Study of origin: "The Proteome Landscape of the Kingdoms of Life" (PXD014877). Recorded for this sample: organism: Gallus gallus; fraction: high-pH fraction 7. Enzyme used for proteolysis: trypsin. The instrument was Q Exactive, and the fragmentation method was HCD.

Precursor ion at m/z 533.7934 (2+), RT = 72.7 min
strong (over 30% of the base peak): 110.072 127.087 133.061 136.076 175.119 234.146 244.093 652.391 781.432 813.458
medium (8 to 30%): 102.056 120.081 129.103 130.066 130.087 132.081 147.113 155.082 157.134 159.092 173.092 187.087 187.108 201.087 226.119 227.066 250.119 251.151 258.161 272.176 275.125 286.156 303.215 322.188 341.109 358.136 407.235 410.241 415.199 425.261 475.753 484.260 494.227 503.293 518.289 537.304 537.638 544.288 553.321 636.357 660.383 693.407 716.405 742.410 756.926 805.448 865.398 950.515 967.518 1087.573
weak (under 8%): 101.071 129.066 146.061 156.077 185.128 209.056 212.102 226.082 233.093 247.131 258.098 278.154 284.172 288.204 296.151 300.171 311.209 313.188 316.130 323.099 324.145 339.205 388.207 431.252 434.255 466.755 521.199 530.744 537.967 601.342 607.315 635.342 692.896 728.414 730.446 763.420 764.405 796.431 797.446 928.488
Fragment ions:
- y1 +R, 175.12
- y2 +L, 288.20
- y3 +H, 425.26
- y4 +Q, 553.32
- y5 +V, 652.39
- y6 +E, 781.43
- y7 +W, 967.52
- y7²⁺, 484.26
- b2 +VW, 286.16
- b3 +E, 415.20
- y6-H2O, 763.42
- y6-NH3, 764.41
- a2, 258.16
- imm Q, 101.07
- imm E, 102.06
- imm H, 110.07
- imm W, 159.09
Suggested sequence: VWEVQHLR
Confidence: almost certain, 99%
Formula: C49H75N15O12; Calculated mass: 1065.5720 Da; Precursor mass error: +0.3 ppm; Matched intensity: 28%; Organism: Gallus gallus; Residues the ladder does not order: none
Another precursor seems to contribute: DQNYPGAIAIHHPNVAEKR/4 at m/z 533.28, with b2 244.09, y2 303.22, b3 358.14, y4 503.29, b4 521.20, y6 716.41, y7 813.46, y8 950.52, y9 1087.57